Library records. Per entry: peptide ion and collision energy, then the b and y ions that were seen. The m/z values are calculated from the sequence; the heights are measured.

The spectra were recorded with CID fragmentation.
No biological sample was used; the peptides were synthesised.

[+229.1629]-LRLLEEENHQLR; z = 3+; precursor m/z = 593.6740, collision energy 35
-----
175.119:15 = y1
250.181:15 = b2^2+
277.164:8 = y4^2+
288.203:11 = y2
306.723:3 = b3^2+
334.185:9 = y5^2+
343.254:4 = b1
363.265:11 = b4^2+
398.707:9 = y6^2+
416.262:19 = y3
427.787:61 = b5^2+
463.228:11 = y7^2+
492.308:100 = b6^2+
499.355:4 = b2
527.749:4 = y8^2+
553.320:33 = y4
556.829:93 = b7^2+
584.291:13 = y9^2+
612.439:4 = b3
613.851:35 = b8^2+
640.833:5 = y10^2+
667.363:52 = y5
682.380:67 = b9^2+
718.884:5 = y11^2+
725.523:4 = b4
746.409:88 = b10^2+
796.406:32 = y6
802.952:51 = b11^2+
854.566:9 = b5
925.449:25 = y7
983.609:7 = b6
1054.491:7 = y8
1112.651:3 = b7
1167.575:4 = y9
1226.694:5 = b8
1280.659:1 = y10
-----

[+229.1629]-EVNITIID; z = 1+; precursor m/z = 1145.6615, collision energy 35
-----
359.213:9 = b1
360.213:5 = y3
458.281:14 = b2
572.324:36 = b3
574.345:2 = y5
685.408:42 = b4
786.456:52 = b5
787.456:100 = y7
899.540:58 = b6
1012.624:33 = b7
-----

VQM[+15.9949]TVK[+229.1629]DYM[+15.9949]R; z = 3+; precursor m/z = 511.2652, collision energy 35
-----
175.119:3 = y1
228.134:15 = b2
322.154:2 = y2
375.170:4 = b3
466.775:6 = b6^2+
476.217:38 = b4
479.255:36 = y5^2+
485.218:20 = y3
524.289:4 = b7^2+
528.789:9 = y6^2+
575.286:4 = b5
579.313:28 = y7^2+
600.245:7 = y4
605.821:2 = b8^2+
652.831:100 = y8^2+
679.338:3 = b9^2+
716.860:2 = y9^2+
-----

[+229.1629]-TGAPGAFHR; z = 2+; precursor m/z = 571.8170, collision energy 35
-----
175.119:27 = y1
294.156:1 = y5^2+
312.178:7 = y2
331.218:15 = b1
388.239:19 = b2
459.246:70 = y3
484.761:17 = b8^2+
530.283:3 = y4
556.329:3 = b4
587.305:3 = y5
613.351:7 = b5
684.358:100 = y6
755.395:9 = y7
812.416:42 = y8
831.456:69 = b7
968.515:61 = b8
-----

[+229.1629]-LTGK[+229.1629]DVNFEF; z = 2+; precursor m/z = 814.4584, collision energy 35
-----
343.254:5 = b1
444.302:3 = b2
487.308:47 = b5^2+
536.842:11 = b6^2+
593.863:41 = b7^2+
655.309:1 = y5
667.398:36 = b8^2+
731.919:100 = b9^2+
858.581:1 = b4
973.608:8 = b5
1072.677:3 = b6
1127.593:1 = y7
1184.615:5 = y8
1186.720:2 = b7
1285.663:10 = y9
-----

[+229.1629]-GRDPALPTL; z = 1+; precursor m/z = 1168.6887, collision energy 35
-----
443.286:17 = y4
514.324:3 = y5
558.320:100 = b3
611.376:2 = y6
726.403:12 = y7
839.494:41 = b6
882.504:4 = y8
936.546:3 = b7
1037.594:15 = b8
-----